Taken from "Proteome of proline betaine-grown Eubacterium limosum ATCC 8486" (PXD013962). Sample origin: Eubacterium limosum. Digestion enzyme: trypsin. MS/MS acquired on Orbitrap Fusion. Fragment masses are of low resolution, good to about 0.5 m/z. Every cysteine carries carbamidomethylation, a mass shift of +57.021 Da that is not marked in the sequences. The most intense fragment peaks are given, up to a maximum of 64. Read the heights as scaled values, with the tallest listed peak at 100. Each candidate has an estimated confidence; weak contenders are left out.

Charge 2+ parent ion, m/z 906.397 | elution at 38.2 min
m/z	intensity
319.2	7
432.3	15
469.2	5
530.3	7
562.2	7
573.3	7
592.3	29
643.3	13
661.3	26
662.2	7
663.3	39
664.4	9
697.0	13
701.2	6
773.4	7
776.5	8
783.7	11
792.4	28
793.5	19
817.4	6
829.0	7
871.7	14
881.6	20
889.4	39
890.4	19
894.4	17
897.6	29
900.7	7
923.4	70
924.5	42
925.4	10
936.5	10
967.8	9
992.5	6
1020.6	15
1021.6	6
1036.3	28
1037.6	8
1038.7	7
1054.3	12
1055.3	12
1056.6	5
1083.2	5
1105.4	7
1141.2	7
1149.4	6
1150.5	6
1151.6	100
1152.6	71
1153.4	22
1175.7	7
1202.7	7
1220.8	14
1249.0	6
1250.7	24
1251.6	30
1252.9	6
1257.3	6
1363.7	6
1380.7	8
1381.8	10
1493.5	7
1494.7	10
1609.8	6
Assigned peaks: 319.2 (y3), 432.3 (y4), 592.3 (y5), 663.3 (y6), 792.4 (y7), 923.4 (y8), 1151.6 (y10), 1250.7 (y11), 1363.7 (y12), 783.7 (y14(2+)), 562.2 (b5), 661.3 (b6), 776.5 (b7), 889.4 (b8), 1149.4 (b10), 1380.7 (b12), 1493.5 (b13), 643.3 (b6-H2O), 992.5 (a9), 897.6 (precursor-H2O(2+)), 662.2 (b6+i), 664.4 (y6+i), 890.4 (b8+i), 924.5 (y8+i), 1152.6 (y10+i)
Possible peptides: {"MDSDLVDIMEACIDGK": "99%"}
Modifications: only the fixed ones | Elemental formula: C73H122N18O29S3 | Share of listed intensity explained: 61% | Bonds covered: 11 of 15 | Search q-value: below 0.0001 | Source protein: Phosphoribosylamine--glycine ligase (purD, A0AAC9W3Q1) | Location: 301-316 | Protein's organism: Eubacterium limosum | Observed mass: 1810.779 Da